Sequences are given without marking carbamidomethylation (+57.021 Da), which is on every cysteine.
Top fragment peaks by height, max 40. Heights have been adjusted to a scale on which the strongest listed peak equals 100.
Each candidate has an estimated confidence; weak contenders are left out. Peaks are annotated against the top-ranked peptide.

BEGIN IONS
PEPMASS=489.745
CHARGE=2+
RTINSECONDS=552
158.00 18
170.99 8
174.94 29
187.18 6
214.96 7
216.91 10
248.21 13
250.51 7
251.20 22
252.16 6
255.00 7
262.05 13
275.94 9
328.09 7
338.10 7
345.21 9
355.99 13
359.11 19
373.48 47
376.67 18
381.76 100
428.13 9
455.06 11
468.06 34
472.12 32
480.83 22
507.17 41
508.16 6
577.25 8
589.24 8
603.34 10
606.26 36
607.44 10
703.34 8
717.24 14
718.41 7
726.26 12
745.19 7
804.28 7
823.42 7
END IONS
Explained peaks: y(1)+ +R 174.94, y(2)+ +S 262.05, y(4)+ +MN 507.17, y(5)+ +V 606.26, y(6)++ +R 381.76, b(2)+ +TD 216.91, b(4)+ +RV 472.12, b(5)+ +M 603.34, b(6)+ +N 717.24, b(7)+ +S 804.28, y(1)-NH3+ 158.00, y(5)-NH3+ 589.24, y(6)-NH3+ 745.19, b(3)-NH3+ 355.99, b(4)-NH3+ 455.06, a(3)+ 345.21, y(3)-NH3+ or b(6)++ 359.11, precursor-H2O++ 480.83, y(4)+ 13C 508.16, y(5)+ 13C 607.44, b(6)+ 13C 718.41
Candidate: TDRVMNSR, very strong
PTMs: none; Elemental formula: C37H67N15O14S; Intensity explained: 63%; Bonds covered: 6 of 7; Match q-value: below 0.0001; From protein: Pyruvate kinase I (pykF, P0AD62); Location: 335-342; Observed mass: 977.475 Da; Residues whose order the peaks leave open: T1-D2

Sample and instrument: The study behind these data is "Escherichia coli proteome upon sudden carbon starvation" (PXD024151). Derived from Escherichia coli. Conditions of this sample: material: cells. The digesting enzyme was trypsin. Instrument: LTQ Orbitrap Elite, CID. Low-resolution MS/MS; allow 0.5 m/z on fragment masses.